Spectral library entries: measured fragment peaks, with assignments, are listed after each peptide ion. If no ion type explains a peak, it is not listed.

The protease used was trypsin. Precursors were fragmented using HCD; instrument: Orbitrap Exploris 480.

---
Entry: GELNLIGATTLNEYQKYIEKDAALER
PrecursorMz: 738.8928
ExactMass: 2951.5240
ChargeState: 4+
peak_list:
  771.736: 100  # y_20³⁺
  1157.100: 99  # y_20²⁺
  935.476: 76  # y_15²⁺
  228.136: 70  # int LN
  809.435: 63  # y_21³⁺
  187.072: 57  # b_2
  992.022: 49  # y_16²⁺
  1214.138: 46  # y_21²⁺ M+1
  1093.073: 43  # y_18²⁺
  159.078: 36  # a_2
  1042.550: 36  # y_17²⁺
  341.221: 35  # int LNL
  200.141: 31  # int LN-CO
  674.348: 28  # y_6
  527.285: 26  # b_5
  931.492: 26  # y_8
  1213.637: 25  # y_21²⁺
  559.321: 23  # y_5
  729.048: 23  # y_18³⁺
  300.158: 22  # b_3
  1044.568: 21  # y_9
  753.066: 20  # y_19³⁺ M+1
  878.459: 20  # y_14²⁺
  414.202: 19  # b_4
  813.932: 18  # y_13²⁺
  510.258: 17  # b_5-NH3
  802.445: 16  # y_7
  397.175: 16  # b_4-NH3
  1148.593: 15  # y_20-NH3²⁺
  175.121: 15  # y_1
  1128.583: 15  # y_19²⁺
  926.974: 13  # y_15-NH3²⁺
  847.122: 12  # y_22³⁺
  1207.637: 12  # y_10
  171.114: 11  # int IG
  136.077: 10  # imm. Y
  604.324: 9  # y_10²⁺
  752.727: 9  # y_19³⁺
  695.367: 9  # y_17³⁺
  1148.096: 8  # y_20-H2O²⁺
  668.367: 8  # y_11²⁺
  499.295: 8  # a_5
  488.289: 8  # y_4
  732.397: 7  # y_12²⁺
Reliability: very high

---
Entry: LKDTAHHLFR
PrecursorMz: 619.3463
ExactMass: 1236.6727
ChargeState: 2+
peak_list:
  996.504: 100  # y_8
  562.805: 58  # y_9²⁺
  709.393: 48  # y_5
  572.332: 48  # y_4
  881.478: 44  # y_7
  175.120: 42  # y_1
  498.759: 27  # y_8²⁺
  780.432: 23  # y_6
  357.217: 22  # b_3
  435.274: 19  # y_3
  441.242: 18  # y_7²⁺
  322.188: 14  # y_2
  554.291: 13  # y_9-NH3²⁺
  666.361: 13  # b_6
  553.796: 8  # y_9-H2O²⁺
  110.072: 7  # imm. H
  129.114: 7  # imm. R
  242.186: 7  # b_2
Reliability: very high